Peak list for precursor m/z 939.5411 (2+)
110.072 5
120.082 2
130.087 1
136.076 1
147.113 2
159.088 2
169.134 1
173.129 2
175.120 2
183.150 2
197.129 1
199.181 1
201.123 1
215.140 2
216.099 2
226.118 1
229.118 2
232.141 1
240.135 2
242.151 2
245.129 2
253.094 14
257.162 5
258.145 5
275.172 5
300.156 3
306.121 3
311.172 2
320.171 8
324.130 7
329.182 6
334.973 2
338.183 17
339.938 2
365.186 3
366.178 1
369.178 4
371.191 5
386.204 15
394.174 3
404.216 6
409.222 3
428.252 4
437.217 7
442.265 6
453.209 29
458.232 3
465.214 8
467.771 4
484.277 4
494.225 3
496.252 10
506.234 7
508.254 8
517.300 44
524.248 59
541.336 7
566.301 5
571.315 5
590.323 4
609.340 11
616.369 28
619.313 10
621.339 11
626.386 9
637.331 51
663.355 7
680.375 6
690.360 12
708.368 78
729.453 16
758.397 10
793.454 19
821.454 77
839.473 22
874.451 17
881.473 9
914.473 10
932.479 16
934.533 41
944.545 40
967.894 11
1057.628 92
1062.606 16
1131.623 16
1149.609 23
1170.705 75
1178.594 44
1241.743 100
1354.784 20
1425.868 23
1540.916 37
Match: SLHDALAILSQLVLEQK
Assignment confidence: confident
Not ruled out: n/a
Molecular formula: C84H144N22O26
Calculated monoisotopic mass: 1877.0622 Da
Precursor mass error: +2.9 ppm
Share of listed intensity explained: 78%
Measured neutral mass: 1877.068 Da
Residues the ladder does not order: S1-L2, S10-Q11
Interpreted peaks:
m/z 1241.743: y11
m/z 1057.628: y9
m/z 708.368: b7
m/z 821.454: b8
m/z 1170.705: y10
m/z 524.248: b5
m/z 637.331: b6
m/z 517.300: y4
m/z 934.533: b9
m/z 944.545: y8
m/z 1540.916: y14
m/z 453.209: b4
m/z 616.369: y5
m/z 1425.868: y13
m/z 839.473: y15(2+)
m/z 793.454: b15-18(2+)
m/z 338.183: b3
m/z 729.453: y6
m/z 1131.623: b11-18
m/z 386.204: y3-18
m/z 253.094: internal-HD
m/z 690.360: b7-18
m/z 609.340: a6
m/z 496.252: a5
m/z 619.313: b6-18
m/z 320.171: b3-18
m/z 437.217: internal-LHDA
m/z 506.234: b5-18
m/z 324.130: internal-HDA
m/z 442.265: internal-ILSQ
m/z 680.375: a7
m/z 404.216: y3
m/z 329.182: internal-LSQ
m/z 110.072: imm H
m/z 275.172: y2
m/z 371.191: internal-LEQ
m/z 257.162: y2-18
m/z 258.145: y2-17
m/z 428.252: internal-SQLV
m/z 467.771: b9(2+)
m/z 300.156: internal-DAL
m/z 216.099: internal-SQ
m/z 311.172: internal-LSQ-18
m/z 173.129: a2
m/z 242.151: internal-QL
m/z 147.113: y1
m/z 201.123: b2
m/z 366.178: internal-LHD
m/z 130.087: y1-17

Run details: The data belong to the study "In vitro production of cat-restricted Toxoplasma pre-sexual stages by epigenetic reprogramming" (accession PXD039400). The study covers Homo sapiens and Toxoplasma gondii RH. The sample: strain: RH AP2XII-1 mAID / AP2XI-2 mAID; material: infected human foreskin fibroblast cells; genotype: AP2XII-1 and AP2XI-2 conditional double knockdown (auxin-inducible degron); treatment: indole-3-acetic acid (AP2 depletion); time: 48 h; medium: DMEM with 10% fetal bovine serum. Protease for the digest: trypsin. Instrument = Q Exactive HF.